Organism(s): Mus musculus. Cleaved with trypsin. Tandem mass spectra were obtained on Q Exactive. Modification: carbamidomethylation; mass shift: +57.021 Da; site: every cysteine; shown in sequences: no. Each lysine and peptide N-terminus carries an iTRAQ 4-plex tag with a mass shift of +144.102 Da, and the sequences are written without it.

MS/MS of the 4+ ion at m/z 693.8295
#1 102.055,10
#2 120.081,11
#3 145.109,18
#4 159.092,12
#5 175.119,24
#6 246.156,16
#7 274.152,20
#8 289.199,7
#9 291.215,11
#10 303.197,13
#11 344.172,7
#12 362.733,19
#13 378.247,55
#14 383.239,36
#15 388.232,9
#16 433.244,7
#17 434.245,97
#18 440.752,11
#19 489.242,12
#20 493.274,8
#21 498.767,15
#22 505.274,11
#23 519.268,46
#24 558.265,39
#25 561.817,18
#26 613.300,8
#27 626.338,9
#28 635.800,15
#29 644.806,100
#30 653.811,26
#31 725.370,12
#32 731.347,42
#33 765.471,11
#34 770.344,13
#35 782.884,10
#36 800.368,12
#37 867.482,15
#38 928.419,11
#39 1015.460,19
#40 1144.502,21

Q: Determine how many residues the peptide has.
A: The peptide is 18 residues long.

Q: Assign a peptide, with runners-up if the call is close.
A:
1) KTSFDENDS(+79.97)EELEDKDSK, 0.98

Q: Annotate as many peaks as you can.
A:
  434.245 b5²⁺
  378.247 y2
  383.239 y4²⁺
  561.817 y7²⁺
  145.109 cleaved tag
  867.482 b5
  498.767 b6²⁺
  303.197 b3²⁺
  725.370 y10-H3PO4²⁺
  440.752 y5²⁺
  505.274 y6²⁺
  120.081 imm. F
  765.471 y4
  291.215 y1
  102.055 imm. E
  782.884 y11-H3PO4²⁺
  626.338 y8²⁺
  388.232 int(DK)
  613.300 b8²⁺
  493.274 y3

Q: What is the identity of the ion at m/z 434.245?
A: The ion at m/z 434.245 is b5²⁺, corresponding to the first 5 residues (KTSFD), charge 2+.

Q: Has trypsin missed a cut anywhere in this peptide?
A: Yes, 2: after K1 and K15.